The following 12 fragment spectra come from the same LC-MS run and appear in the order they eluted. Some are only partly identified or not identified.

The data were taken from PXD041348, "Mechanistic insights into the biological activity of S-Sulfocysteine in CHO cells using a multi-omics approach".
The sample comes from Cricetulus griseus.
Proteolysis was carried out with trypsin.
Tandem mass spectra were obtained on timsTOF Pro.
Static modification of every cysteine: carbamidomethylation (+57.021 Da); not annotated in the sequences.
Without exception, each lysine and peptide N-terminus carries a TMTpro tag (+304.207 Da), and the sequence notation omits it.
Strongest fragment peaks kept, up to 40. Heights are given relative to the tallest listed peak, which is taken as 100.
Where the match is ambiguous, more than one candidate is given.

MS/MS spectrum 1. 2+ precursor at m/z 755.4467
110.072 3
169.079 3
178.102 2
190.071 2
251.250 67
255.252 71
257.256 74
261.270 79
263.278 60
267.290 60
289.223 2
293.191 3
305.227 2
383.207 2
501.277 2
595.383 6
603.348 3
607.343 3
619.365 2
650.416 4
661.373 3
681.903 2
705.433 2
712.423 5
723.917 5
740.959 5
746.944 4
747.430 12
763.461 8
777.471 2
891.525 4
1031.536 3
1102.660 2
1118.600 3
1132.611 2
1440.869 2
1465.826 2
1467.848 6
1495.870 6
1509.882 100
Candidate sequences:
  SVQQPASGK 25%
Neutral mass: 1508.879 Da
Ions assigned:
y3 595.383
y5 763.461
y6 891.525
b3 619.365
b4 747.430
parent-NH3++ 746.944
parent 1509.882

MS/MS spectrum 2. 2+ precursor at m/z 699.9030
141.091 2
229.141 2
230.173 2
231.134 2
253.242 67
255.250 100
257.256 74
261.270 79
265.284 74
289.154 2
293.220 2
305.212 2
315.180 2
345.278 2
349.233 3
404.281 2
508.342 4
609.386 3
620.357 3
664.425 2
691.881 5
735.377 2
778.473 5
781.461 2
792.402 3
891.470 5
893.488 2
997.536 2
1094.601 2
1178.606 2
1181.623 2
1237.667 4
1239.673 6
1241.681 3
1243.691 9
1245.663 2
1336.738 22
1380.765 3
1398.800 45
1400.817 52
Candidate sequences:
  CGVNGVGK 70%
Neutral mass: 1397.791 Da
Ions assigned:
y2 508.342
y4 664.425
y5 778.473
b4 735.377
b5 792.402
b6 891.470
parent 1398.800
whole tag 305.212

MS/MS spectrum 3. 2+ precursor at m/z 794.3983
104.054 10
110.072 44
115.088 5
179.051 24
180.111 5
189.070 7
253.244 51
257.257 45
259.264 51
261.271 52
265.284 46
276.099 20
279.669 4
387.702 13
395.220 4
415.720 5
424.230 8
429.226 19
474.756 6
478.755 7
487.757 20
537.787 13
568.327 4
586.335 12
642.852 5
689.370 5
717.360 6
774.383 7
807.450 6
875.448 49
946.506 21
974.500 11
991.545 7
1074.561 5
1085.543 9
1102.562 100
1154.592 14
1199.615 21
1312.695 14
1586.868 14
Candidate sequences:
  GSHMGTVQPIPC 99%
Mass error: -3.1 ppm | Neutral mass: 1586.782 Da
Ions assigned:
y1 179.051
y2 276.099
b3 586.335
b4 717.360
b5 774.383
b6 875.448
b7 974.500
b7++ 487.757
b8 1102.562
b9 1199.615
b10 1312.695
b3-H2O 568.327
b7-H2O++ 478.755
b8-NH3 1085.543
a4 689.370
a7 946.506
a8 1074.561
int MG 189.070
immonium M 104.054
immonium H 110.072

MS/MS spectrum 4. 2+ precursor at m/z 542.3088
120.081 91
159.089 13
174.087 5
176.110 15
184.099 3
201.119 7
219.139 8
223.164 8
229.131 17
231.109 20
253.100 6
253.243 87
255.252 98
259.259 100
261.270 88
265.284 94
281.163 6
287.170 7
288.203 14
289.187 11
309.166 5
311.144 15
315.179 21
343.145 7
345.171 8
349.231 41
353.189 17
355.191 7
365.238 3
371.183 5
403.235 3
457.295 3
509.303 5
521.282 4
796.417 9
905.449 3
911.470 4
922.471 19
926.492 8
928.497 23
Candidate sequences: no peptide assigned
Neutral mass: 1082.603 Da

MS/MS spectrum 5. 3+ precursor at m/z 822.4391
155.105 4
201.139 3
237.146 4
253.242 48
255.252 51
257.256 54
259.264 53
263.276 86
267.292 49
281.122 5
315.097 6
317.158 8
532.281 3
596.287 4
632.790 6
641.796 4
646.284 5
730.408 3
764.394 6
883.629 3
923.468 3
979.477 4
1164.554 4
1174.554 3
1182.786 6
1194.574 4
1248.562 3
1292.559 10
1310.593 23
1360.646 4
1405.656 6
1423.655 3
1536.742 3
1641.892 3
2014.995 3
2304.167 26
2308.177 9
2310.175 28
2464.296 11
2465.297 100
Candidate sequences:
  CGEIDCEDWIKK 55%
Neutral mass: 2464.295 Da
Ions assigned:
y2 883.629
y4 1182.786
b4 764.394
b11 2014.995
parent 2465.297

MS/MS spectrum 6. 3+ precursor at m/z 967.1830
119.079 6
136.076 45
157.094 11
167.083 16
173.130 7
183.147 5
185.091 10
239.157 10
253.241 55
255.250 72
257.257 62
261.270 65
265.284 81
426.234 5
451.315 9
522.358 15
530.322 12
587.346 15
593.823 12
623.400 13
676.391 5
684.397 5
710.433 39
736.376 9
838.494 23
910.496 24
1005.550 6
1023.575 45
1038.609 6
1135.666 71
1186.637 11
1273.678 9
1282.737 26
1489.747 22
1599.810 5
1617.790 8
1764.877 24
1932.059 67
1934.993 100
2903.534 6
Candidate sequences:
  PQGPPEIYSDTQFPSLQSTAK 99%
Mass error: +0.4 ppm | Neutral mass: 2898.527 Da
Ions assigned:
y1 451.315
y2 522.358
y3 623.400
y4 710.433
y5 838.494
y7 1038.609
y8 1135.666
y9 1282.737
b2 530.322
b3 587.346
b4 684.397
b6 910.496
b7 1023.575
b8 1186.637
b9 1273.678
b11 1489.747
b12 1617.790
b13 1764.877
b7-H2O 1005.550
b12-H2O 1599.810
int PS-H2O 167.083
int PS 185.091
int PSLQ 426.234
immonium Y 136.076

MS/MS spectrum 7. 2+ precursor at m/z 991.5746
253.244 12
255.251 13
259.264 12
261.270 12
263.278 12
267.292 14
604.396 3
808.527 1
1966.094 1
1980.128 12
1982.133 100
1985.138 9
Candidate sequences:
  SVLPEGGETPLFK 60%
Neutral mass: 1981.135 Da
Ions assigned:
y4 808.527
b3 604.396
parent 1982.133

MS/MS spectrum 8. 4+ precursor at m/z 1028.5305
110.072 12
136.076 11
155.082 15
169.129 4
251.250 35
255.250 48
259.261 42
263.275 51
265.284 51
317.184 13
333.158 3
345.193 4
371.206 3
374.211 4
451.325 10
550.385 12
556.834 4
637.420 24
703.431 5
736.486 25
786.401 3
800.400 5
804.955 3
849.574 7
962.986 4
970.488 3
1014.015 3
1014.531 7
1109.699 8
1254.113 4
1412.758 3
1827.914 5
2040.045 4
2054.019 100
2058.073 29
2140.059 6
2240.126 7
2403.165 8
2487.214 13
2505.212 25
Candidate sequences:
  GLVEPVNVM[+15.9949]DN[-17.0265]GDGTHTVTYTPSQEGPYIVSVK 20%
  GLVEPVNVM[+15.9949]DNGDGTHTVTYTPSQ[-17.0265]EGPYIVSVK 5%
The fragments leave the site open.
Neutral mass: 4110.093 Da
Ions assigned (first sequence):
y1 451.325
y2 550.385
y3 637.420
y4 736.486
y5 849.574
y7 1109.699
b4 703.431
b19 2240.126
b20 2403.165
b21-NH3 2487.214
int PYI 374.211
immonium H 110.072
immonium Y 136.076

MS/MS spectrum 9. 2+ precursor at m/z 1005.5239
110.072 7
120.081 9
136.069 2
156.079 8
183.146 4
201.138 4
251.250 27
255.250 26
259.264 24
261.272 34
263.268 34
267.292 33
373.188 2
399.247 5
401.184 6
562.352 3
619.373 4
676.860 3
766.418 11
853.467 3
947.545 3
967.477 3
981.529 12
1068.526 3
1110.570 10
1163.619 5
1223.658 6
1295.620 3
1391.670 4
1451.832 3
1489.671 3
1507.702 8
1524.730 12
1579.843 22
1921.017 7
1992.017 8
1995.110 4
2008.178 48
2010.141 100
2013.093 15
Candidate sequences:
  GTVGFSGAELENLVNQA 99%
Mass error: -2.9 ppm | Neutral mass: 2009.033 Da
Ions assigned:
y13 1391.670
b3 562.352
b4 619.373
b6 853.467
b8 981.529
b9 1110.570
b10 1223.658
b13 1579.843
b16 1921.017
immonium F 120.081

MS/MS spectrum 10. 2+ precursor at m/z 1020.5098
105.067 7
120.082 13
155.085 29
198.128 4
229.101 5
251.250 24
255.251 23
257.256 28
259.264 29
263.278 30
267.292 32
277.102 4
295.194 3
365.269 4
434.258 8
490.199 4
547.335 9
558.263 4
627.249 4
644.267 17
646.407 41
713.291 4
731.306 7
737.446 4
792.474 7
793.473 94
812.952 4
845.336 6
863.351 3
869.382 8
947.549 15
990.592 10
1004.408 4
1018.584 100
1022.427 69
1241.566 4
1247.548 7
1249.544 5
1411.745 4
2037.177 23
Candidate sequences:
  EIVFPGAPGSCLESCL 90%
Mass error: +1.1 ppm | Neutral mass: 2039.005 Da
Ions assigned:
y9 1022.427
y12 1247.548
b1 434.258
b2 547.335
b3 646.407
b4 793.473
b6 947.549
b7 1018.584
y4-H2O 490.199
y9-H2O 1004.408
a7 990.592
int PGSCLE 644.267
immonium F 120.082

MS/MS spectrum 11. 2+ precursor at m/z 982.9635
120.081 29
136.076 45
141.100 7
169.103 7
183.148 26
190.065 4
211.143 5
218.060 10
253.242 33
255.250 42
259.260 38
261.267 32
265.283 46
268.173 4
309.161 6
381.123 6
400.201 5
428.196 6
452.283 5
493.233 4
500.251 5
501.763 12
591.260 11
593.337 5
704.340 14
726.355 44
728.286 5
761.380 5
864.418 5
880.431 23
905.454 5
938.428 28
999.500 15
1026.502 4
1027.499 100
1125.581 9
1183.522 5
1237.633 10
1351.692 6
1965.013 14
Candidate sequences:
  FCNPGFPIGCYITD 75%
Neutral mass: 1963.912 Da
Ions assigned:
y6 728.286
y8 938.428
b1 452.283
b3 726.355
b5 880.431
b6 1027.499
b8 1237.633
y4-H2O 493.233
a6 999.500
int PI-CO 183.148
int GC-CO 190.065
int PI 211.143
int GC 218.060
int GCY 381.123
int PIGC 428.196
int PIGCY 591.260
int PIGCYI 704.340
immonium F 120.081
immonium Y 136.076

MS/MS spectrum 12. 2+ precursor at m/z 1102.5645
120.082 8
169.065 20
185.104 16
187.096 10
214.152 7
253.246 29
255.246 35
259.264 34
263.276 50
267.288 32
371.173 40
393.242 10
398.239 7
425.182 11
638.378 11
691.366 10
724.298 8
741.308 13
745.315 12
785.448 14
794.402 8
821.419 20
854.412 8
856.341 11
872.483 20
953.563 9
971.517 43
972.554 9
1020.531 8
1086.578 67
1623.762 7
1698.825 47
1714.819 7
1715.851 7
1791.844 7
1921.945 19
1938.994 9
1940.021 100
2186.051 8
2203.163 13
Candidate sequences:
  LGYFSVDPDSQQGQLVF 85%
Mass error: +1.0 ppm | Neutral mass: 2203.114 Da
Ions assigned:
y6 691.366
b3 638.378
b4 785.448
b5 872.483
b7 1086.578
b13 1698.825
b15-H2O 1921.945
int GQLV 398.239
immonium F 120.082